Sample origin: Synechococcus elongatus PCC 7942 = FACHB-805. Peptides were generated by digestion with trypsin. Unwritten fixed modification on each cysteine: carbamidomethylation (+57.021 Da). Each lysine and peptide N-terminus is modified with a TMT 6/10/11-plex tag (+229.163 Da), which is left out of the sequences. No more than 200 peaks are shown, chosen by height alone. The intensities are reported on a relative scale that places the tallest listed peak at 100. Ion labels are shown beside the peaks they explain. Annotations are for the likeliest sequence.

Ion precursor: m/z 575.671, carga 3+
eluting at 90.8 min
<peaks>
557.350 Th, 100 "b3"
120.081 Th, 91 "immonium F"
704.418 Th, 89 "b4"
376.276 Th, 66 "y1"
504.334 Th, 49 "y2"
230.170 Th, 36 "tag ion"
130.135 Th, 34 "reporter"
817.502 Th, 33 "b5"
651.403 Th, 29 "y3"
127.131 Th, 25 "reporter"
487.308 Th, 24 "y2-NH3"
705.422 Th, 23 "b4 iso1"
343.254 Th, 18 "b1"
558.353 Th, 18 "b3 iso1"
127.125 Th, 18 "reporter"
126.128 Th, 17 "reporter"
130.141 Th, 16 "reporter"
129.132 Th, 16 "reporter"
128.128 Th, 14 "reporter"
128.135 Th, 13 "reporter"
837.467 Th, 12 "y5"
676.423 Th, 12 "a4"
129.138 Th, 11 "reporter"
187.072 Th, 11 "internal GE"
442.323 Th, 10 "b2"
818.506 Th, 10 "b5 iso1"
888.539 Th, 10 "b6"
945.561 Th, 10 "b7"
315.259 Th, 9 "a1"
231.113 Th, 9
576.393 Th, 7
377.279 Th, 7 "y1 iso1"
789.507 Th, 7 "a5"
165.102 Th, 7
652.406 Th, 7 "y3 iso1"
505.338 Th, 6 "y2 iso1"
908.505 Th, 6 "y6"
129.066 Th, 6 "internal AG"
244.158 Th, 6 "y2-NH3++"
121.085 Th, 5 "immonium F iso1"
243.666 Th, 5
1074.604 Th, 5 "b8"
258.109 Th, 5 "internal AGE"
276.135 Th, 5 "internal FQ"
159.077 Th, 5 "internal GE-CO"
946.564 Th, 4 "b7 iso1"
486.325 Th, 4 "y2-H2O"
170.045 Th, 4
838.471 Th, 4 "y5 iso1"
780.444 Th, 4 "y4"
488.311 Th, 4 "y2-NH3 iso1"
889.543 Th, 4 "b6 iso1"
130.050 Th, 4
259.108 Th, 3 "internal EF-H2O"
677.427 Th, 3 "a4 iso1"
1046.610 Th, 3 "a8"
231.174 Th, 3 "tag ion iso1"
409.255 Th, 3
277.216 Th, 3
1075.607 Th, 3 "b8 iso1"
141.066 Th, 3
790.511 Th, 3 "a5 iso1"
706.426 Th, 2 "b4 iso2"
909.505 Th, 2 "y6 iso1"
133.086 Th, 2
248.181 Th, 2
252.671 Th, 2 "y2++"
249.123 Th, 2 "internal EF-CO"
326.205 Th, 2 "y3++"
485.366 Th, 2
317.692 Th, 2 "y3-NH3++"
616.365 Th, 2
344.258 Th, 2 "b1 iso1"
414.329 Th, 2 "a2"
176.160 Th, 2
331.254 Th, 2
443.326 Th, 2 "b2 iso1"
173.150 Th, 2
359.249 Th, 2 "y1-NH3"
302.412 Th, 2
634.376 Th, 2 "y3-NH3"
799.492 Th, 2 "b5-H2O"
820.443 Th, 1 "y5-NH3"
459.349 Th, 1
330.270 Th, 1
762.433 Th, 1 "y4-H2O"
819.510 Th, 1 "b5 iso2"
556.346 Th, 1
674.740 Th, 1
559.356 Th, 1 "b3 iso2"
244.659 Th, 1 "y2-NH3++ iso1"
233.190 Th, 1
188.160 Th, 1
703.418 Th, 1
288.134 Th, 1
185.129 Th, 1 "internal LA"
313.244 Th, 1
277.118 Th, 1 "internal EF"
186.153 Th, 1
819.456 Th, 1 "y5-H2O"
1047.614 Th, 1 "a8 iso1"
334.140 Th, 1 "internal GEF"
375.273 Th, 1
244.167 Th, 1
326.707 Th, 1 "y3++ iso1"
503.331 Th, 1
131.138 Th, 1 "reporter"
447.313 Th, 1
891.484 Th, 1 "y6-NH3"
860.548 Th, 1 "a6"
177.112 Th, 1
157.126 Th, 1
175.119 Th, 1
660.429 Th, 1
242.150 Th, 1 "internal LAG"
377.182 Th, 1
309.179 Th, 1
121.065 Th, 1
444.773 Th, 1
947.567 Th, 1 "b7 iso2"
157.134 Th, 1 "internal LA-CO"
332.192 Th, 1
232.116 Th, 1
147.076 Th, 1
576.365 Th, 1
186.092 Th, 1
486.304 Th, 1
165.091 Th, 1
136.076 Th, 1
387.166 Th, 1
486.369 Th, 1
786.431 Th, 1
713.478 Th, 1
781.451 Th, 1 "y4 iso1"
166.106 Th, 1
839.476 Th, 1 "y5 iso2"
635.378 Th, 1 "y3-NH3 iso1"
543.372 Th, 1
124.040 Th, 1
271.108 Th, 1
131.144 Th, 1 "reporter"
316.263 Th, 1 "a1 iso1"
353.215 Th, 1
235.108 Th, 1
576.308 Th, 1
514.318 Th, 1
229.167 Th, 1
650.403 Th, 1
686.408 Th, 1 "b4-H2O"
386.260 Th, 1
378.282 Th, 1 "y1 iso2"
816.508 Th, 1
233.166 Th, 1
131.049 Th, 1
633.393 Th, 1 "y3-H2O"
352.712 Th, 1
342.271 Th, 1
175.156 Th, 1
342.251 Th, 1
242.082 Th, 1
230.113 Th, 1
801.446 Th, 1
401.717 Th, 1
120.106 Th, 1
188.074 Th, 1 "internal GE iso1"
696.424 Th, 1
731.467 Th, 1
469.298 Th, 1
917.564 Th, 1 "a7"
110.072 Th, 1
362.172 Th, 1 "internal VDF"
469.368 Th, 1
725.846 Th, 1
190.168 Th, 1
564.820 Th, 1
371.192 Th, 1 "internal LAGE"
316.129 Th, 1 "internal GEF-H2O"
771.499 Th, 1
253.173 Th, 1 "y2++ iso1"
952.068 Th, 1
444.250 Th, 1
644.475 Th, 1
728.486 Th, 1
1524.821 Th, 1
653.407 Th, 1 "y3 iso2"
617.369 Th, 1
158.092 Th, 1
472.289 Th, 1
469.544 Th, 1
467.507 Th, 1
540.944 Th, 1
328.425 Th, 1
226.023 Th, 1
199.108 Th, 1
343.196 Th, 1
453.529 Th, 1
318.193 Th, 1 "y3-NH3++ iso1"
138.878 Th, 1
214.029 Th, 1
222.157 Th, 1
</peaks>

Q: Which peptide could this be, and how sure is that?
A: IVDFLAGEFQK
Match confidence: 0.99

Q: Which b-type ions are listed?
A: b1, b2, b3, b4, b5, b6, b7 and b8.